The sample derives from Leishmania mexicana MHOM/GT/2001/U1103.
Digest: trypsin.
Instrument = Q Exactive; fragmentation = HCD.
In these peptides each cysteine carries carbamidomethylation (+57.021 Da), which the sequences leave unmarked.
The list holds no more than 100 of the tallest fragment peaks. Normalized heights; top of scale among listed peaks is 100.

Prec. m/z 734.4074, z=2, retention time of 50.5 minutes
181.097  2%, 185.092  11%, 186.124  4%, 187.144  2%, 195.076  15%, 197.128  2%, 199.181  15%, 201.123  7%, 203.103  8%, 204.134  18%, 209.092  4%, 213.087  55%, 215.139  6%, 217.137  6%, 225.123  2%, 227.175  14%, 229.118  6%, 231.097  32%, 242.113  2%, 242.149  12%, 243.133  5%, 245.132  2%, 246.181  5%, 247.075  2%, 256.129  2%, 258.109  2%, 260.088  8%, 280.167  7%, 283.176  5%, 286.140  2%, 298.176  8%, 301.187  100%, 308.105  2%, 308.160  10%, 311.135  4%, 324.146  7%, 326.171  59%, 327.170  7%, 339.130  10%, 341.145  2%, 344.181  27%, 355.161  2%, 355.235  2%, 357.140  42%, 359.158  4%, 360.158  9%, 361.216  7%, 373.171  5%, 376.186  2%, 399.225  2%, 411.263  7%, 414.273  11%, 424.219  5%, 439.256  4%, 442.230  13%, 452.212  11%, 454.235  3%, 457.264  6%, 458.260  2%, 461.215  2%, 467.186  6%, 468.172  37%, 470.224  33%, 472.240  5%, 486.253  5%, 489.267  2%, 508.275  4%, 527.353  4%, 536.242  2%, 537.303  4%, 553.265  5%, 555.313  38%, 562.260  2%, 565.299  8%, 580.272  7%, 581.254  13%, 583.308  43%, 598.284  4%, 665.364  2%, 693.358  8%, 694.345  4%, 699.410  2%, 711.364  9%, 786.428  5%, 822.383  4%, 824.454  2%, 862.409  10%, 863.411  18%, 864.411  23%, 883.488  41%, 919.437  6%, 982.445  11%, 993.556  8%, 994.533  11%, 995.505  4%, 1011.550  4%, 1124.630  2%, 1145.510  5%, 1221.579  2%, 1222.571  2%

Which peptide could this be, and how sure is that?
{"ETIIQPSGDLLPGK": 0.99}

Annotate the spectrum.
{"186.124": "y2-18", "203.103": "a2", "204.134": "y2", "213.087": "b2-18", "231.097": "b2", "242.113": "PSG internal", "260.088": "SGD internal", "283.176": "y3-18", "286.140": "GDL internal", "301.187": "y3", "326.171": "b3-18", "344.181": "b3", "355.235": "IIQ internal", "357.140": "PSGD internal", "373.171": "SGDL internal", "399.225": "GDLL internal", "414.273": "y4", "439.256": "b4-18", "457.264": "b4", "470.224": "PSGDL internal", "527.353": "y5", "583.308": "PSGDLL internal", "699.410": "y7", "786.428": "y8", "883.488": "y9", "1011.550": "y10", "1124.630": "y11"}

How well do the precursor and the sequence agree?
The calculated m/z is 734.4063, so the error is +1.5 ppm.

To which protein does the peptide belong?
Uncharacterized protein (LMXM_25_1620, E9AXP2), residues 119 to 132.

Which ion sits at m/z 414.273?
The signal at m/z 414.273 corresponds to y4, namely the last 4 residues (LPGK), charge 1+.